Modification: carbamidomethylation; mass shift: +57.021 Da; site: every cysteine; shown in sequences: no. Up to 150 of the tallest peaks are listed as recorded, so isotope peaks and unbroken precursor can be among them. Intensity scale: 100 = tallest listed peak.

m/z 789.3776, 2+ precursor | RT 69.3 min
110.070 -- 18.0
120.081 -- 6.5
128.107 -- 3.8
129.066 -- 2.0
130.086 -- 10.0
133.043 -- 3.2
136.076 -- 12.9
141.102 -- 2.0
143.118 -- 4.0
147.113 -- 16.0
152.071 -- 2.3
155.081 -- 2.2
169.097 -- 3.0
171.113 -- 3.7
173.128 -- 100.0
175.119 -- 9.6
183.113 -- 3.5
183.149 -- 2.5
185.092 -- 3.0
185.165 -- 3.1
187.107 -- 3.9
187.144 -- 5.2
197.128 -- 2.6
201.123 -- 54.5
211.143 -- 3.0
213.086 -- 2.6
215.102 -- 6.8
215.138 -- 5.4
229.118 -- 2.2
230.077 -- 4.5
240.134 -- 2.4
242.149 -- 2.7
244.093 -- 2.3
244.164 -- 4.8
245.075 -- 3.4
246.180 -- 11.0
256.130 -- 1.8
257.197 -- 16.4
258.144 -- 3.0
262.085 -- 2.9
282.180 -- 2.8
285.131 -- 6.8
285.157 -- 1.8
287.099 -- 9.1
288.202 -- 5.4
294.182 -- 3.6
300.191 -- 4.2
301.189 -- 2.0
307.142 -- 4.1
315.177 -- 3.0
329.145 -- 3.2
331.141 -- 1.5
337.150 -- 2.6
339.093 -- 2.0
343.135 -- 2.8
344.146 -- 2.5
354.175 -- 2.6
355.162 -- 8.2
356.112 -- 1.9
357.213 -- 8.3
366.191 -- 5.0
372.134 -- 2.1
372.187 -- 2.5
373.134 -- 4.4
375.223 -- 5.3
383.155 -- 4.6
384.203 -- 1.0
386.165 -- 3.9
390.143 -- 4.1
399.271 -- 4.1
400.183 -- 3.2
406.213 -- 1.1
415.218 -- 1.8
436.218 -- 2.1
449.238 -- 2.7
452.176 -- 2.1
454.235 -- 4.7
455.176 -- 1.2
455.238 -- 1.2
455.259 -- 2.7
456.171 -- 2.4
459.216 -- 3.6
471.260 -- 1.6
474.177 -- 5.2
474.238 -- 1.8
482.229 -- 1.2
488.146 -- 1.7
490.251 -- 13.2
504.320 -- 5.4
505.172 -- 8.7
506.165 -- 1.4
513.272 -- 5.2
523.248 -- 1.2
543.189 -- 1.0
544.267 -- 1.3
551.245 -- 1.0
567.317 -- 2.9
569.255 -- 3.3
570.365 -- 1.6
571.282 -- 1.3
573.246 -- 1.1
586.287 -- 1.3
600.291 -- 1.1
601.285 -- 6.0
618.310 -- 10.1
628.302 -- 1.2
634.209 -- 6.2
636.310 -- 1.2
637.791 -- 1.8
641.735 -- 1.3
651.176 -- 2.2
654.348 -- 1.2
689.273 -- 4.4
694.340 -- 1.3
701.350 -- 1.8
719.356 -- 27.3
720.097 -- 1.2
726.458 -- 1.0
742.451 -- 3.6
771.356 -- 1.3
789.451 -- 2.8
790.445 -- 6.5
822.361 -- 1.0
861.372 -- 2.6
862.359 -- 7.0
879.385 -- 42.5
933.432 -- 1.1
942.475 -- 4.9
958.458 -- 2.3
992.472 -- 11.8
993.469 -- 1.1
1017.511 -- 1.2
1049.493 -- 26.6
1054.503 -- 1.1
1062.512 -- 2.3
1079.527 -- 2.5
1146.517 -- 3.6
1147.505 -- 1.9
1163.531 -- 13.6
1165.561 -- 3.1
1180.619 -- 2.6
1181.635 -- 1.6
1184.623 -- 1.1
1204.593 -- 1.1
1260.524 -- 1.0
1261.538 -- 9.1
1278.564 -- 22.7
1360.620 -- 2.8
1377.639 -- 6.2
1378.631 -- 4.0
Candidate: SIVDNGLCTQDEVK (prob. 0.99)
Modifications: only the fixed ones
Theoretical neutral mass: 1576.7403 Da
Precursor mass error: +0.2 ppm
Explained intensity: 62%
Cleavages seen: 12 of 13
Observed mass: 1576.741 Da
Residues the ladder does not order: S1-I2
Fragment assignments: 130.086: y(1)-NH3; 133.043: immonium C(cam); 143.118: GL-CO internal; 147.113: y(1); 171.113: GL internal; 173.128: a(2); 183.113: b(2)-H2O; 187.107: VD-CO internal; 201.123: b(2); 215.102: VD internal; 229.118: EV internal; 230.077: DN internal; 244.093: QD internal; 245.075: DE internal; 246.180: y(2); 262.085: CT internal; 282.180: b(3)-H2O; 285.157: NGL internal; 287.099: DNG internal; 300.191: b(3); 329.145: VDN internal; 331.141: GLC internal; 344.146: DEV internal; 357.213: y(3)-H2O; 372.134: CTQ-H2O internal; 373.134: QDE internal; 375.223: y(3); 386.165: VDNG internal; 390.143: CTQ internal; 400.183: DNGL internal; 415.218: b(4); 490.251: y(4); 505.172: CTQD internal; 569.255: b(6)-NH3; 586.287: b(6); 601.285: y(5)-NH3; 618.310: y(5); 701.350: y(6)-H2O; 719.356: y(6); 861.372: y(7)-H2O; 862.359: y(7)-NH3; 879.385: y(7); 992.472: y(8); 993.469: y(8) iso1; 1049.493: y(9); 1146.517: y(10)-NH3; 1163.531: y(10); 1261.538: y(11)-NH3; 1278.564: y(11); 1377.639: y(12); 1378.631: y(12) iso1

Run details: Derived from Schistosoma mansoni. Sample conditions: material: male head; time: adult, 45 days after mouse infection; sex: male. Proteins were digested with trypsin.